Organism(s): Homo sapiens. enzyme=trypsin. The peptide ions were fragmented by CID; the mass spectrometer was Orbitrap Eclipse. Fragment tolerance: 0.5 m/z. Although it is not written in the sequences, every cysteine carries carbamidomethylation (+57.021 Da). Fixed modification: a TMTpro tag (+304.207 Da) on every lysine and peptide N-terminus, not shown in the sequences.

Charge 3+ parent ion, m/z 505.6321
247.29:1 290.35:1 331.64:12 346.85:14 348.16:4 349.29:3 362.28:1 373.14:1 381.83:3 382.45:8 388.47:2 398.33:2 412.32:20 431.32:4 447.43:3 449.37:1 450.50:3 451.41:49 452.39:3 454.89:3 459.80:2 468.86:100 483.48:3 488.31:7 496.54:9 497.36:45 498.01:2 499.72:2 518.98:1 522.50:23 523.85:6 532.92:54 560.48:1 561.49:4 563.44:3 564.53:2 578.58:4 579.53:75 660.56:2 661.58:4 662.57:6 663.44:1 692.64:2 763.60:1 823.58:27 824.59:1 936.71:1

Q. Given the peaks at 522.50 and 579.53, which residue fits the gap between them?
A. The distance between the peaks is 57.03, which fits the residue mass of glycine (G), 57.02.

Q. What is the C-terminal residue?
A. That is lysine (K).

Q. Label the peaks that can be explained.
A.
| m/z | ion |
|---|---|
| 346.85 | y4++ |
| 412.32 | b6++ |
| 431.32 | b2-H2O |
| 451.41 | y1 |
| 452.39 | y1 13C |
| 468.86 | b7++ |
| 497.36 | b8++ |
| 522.50 | y2 |
| 532.92 | b9++ |
| 561.49 | y3-H2O |
| 579.53 | y3 |
| 660.56 | b5 |
| 823.58 | b6 |
| 824.59 | b6 13C |

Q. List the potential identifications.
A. GSPGGYLGAK (very strong, 99%)